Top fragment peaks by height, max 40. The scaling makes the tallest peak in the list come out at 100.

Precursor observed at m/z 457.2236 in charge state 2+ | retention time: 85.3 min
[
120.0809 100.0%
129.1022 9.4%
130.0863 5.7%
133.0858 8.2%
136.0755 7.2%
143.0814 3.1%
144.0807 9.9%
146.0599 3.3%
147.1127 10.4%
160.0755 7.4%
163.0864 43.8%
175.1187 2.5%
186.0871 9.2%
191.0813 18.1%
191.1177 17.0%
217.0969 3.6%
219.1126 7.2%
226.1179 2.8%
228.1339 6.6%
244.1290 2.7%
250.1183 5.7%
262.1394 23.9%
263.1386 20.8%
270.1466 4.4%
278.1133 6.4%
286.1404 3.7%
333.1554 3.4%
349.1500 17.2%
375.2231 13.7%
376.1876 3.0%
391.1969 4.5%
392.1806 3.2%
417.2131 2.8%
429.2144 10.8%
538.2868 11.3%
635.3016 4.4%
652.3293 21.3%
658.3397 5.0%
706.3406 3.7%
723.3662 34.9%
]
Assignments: 147.1127 is y1 +K | 262.1394 is y2 +D | 375.2231 is y3 +I | 538.2868 is y4 +Y | 652.3293 is y5 +N | 723.3662 is y6 +A | 191.0813 is b1 +[+43.0058]-F | 129.1022 is y1-H2O | 130.0863 is y1-NH3 | 244.1290 is y2-H2O | 635.3016 is y5-NH3 | 706.3406 is y6-NH3 | 163.0864 is a1 | 186.0871 is int. AN | 250.1183 is int. NY-CO | 278.1133 is int. NY | 349.1500 is int. ANY | 391.1969 is int. NYI | 392.1806 is int. YID | 120.0809 is imm. F | 136.0755 is imm. Y
ID: [+43.0058]-FANYIDK
Assignment confidence: 90%
PTMs: carbamylation on the N-terminus; Precursor mass error: -1.6 ppm; Intensity explained: 74%; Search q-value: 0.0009; From protein: Vimentin (VIM, P08670); Position in protein: 114-120; Species: Homo sapiens; Order not fixed by the main ion series: none

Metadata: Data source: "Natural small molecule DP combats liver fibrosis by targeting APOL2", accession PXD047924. Origin (species): Homo sapiens. The sample: strain: LX-2; material: hepatic stellate cell lysate (in vitro labeling); comparison: 10 µM DP-PT probe versus 10 µM DP-PT probe plus 50 µM DP. The enzyme used for digestion was trypsin. Instrument = Q Exactive; fragmentation = HCD.